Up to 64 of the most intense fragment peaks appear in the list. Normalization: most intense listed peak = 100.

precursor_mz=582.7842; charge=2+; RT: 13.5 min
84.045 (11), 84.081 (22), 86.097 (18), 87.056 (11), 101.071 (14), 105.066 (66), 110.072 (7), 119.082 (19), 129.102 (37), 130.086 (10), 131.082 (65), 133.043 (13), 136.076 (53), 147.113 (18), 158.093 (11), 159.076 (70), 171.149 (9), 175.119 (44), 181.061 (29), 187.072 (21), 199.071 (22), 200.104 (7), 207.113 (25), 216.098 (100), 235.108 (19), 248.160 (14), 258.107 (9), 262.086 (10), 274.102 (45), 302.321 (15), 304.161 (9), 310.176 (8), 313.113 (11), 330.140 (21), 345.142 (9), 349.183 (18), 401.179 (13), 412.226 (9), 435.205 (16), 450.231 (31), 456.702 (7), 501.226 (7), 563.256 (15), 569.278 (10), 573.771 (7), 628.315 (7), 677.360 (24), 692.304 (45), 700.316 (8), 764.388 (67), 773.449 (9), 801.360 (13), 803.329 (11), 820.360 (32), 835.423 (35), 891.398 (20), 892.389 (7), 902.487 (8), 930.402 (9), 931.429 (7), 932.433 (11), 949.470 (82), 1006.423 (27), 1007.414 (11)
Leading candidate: SQNASNLTSSR
P(correct): 99%
Runners-up: none
Elemental formula: C44H77N17O20; Theoretical neutral mass: 1163.5531 Da; Precursor mass error: +0.7 ppm; Explained intensity: 37%; Bond coverage: 7 of 10; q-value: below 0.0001; Observed mass: 1163.554 Da
Peak assignments:
| m/z | ion |
|---|---|
| 84.05 | immonium Q-NH3 |
| 86.10 | immonium L/I |
| 87.06 | immonium N |
| 101.07 | immonium Q |
| 158.09 | y1-NH3 |
| 175.12 | y1 |
| 199.07 | b2-NH3 |
| 216.10 | b2 |
| 313.11 | b3-NH3 |
| 330.14 | b3 |
| 349.18 | y3 |
| 401.18 | b4 |
| 450.23 | y4 |
| 677.36 | y6 |
| 764.39 | y7 |
| 835.42 | y8 |
| 949.47 | y9 |
Apparently also in the isolation window: SADAQEQMER, charge 2, m/z 582.75; its peaks: b2 159.08, b3 274.10, y2 304.16, b4 345.14, y3 435.21, y4 563.26, y5 692.30, y6 820.36, y7 891.40, y8 1006.42

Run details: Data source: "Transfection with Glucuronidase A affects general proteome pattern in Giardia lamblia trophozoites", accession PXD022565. The sample under study is from Giardia duodenalis assemblage B. Experimental condition: strain: WBC6; material: trophozoites; genotype: wild type (untransfected); medium: modified TYI-S-33. The protein sample was treated with trypsin for digestion. Acquisition: HCD on Q Exactive HF.